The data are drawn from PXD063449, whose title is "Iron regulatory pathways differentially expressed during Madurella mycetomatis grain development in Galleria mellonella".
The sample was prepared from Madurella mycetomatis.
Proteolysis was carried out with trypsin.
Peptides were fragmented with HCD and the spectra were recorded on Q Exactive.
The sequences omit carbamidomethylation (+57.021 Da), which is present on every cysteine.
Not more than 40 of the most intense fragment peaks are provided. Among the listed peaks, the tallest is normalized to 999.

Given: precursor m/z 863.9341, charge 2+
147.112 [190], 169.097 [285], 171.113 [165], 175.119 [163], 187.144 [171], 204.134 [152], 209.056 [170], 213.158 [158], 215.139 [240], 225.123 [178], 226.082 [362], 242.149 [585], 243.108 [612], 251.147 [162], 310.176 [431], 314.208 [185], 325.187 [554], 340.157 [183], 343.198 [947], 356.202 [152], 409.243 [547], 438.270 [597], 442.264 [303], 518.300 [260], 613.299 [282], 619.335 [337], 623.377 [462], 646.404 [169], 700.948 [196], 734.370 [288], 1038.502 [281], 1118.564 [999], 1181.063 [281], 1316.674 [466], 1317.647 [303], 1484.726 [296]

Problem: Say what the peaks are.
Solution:
mz,ion
147.112,y1
518.300,y5
619.335,y6
734.370,y7
1118.564,y11
1316.674,y13
243.108,b2
340.157,b3
226.082,b2-NH3

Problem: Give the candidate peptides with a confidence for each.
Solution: NQPAPTPSTVDTGLSNK (confidence 0.99)